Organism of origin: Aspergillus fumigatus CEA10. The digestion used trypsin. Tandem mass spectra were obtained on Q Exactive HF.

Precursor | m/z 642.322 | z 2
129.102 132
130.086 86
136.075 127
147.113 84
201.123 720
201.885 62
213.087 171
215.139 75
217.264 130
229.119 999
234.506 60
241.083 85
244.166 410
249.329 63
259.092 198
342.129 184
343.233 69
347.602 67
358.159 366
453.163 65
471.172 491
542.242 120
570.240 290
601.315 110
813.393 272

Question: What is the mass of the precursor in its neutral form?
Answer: First m/z − 1.00728, then × 2: 1282.629 Da.

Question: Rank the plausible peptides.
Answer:
#1 VEELPDEEVPK (0.99)

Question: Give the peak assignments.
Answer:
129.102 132 y1-18
130.086 86 y1-17
136.075 127 none
147.113 84 y1
201.123 720 a2
201.885 62 none
213.087 171 int(PD)
215.139 75 none
217.264 130 none
229.119 999 b2
234.506 60 none
241.083 85 int(EE-18)
244.166 410 y2
249.329 63 none
259.092 198 int(EE)
342.129 184 int(PDE)
343.233 69 y3
347.602 67 none
358.159 366 b3
453.163 65 none
471.172 491 int(PDEE)
542.242 120 none
570.240 290 int(PDEEV)
601.315 110 y5
813.393 272 y7

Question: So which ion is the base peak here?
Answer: The m/z 229.119 peak is b2, meaning the first 2 residues (VE), charge 1+.

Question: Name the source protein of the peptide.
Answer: Nascent polypeptide-associated complex subunit alpha (egd2, Q4WD81), residues 6 to 16.